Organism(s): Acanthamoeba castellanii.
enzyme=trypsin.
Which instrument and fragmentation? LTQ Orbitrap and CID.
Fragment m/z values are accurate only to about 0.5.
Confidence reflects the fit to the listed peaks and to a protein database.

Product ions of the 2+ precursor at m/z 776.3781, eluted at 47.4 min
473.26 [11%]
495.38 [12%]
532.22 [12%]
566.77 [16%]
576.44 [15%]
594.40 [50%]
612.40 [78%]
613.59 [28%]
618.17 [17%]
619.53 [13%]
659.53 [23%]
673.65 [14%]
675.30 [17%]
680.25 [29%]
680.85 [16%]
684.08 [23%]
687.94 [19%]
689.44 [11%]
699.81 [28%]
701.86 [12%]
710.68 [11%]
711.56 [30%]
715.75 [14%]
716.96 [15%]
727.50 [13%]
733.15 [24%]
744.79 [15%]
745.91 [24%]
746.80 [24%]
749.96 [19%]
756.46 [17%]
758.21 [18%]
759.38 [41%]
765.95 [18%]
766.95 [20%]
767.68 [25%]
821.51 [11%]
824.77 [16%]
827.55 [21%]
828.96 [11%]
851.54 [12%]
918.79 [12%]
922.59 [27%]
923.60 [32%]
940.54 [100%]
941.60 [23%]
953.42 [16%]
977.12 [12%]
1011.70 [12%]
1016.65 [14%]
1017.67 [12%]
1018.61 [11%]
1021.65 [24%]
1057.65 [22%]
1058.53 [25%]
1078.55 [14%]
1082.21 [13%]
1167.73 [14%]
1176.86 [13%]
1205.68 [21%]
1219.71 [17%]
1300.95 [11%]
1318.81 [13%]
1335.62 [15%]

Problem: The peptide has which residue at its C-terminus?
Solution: Threonine, T.

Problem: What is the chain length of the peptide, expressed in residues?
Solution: The peptide is 14 residues long.

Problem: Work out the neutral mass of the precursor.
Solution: 1550.742 Da, found by subtracting 1.00728 from the m/z and multiplying the difference by 2.

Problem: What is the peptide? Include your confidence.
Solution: SSPIQVSQC(cam)AFLNT
Confidence: confident

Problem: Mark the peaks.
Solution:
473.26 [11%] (unassigned)
495.38 [12%] (b5-18)
532.22 [12%] (unassigned)
566.77 [16%] (unassigned)
576.44 [15%] (unassigned)
594.40 [50%] (b6-18)
612.40 [78%] (b6)
613.59 [28%] (b6+i)
618.17 [17%] (unassigned)
619.53 [13%] (unassigned)
659.53 [23%] (unassigned)
673.65 [14%] (unassigned)
675.30 [17%] (unassigned)
680.25 [29%] (unassigned)
680.85 [16%] (unassigned)
684.08 [23%] (unassigned)
687.94 [19%] (unassigned)
689.44 [11%] (unassigned)
699.81 [28%] (unassigned)
701.86 [12%] (unassigned)
710.68 [11%] (unassigned)
711.56 [30%] (unassigned)
715.75 [14%] (unassigned)
716.96 [15%] (unassigned)
727.50 [13%] (unassigned)
733.15 [24%] (unassigned)
744.79 [15%] (unassigned)
745.91 [24%] (unassigned)
746.80 [24%] (unassigned)
749.96 [19%] (unassigned)
756.46 [17%] (unassigned)
758.21 [18%] (unassigned)
759.38 [41%] (unassigned)
765.95 [18%] (unassigned)
766.95 [20%] (unassigned)
767.68 [25%] (parent-18^2)
821.51 [11%] (unassigned)
824.77 [16%] (unassigned)
827.55 [21%] (b8)
828.96 [11%] (unassigned)
851.54 [12%] (unassigned)
918.79 [12%] (unassigned)
922.59 [27%] (unassigned)
923.60 [32%] (unassigned)
940.54 [100%] (y8)
941.60 [23%] (y8+i)
953.42 [16%] (unassigned)
977.12 [12%] (unassigned)
1011.70 [12%] (unassigned)
1016.65 [14%] (unassigned)
1017.67 [12%] (unassigned)
1018.61 [11%] (unassigned)
1021.65 [24%] (unassigned)
1057.65 [22%] (unassigned)
1058.53 [25%] (b10)
1078.55 [14%] (unassigned)
1082.21 [13%] (unassigned)
1167.73 [14%] (y10)
1176.86 [13%] (unassigned)
1205.68 [21%] (b11)
1219.71 [17%] (unassigned)
1300.95 [11%] (unassigned)
1318.81 [13%] (b12)
1335.62 [15%] (unassigned)

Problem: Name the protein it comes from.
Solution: Acetylcholinesterase (ACA1_003110, L8GV58), residues 236 to 249; number of other genes with the same peptide: 1.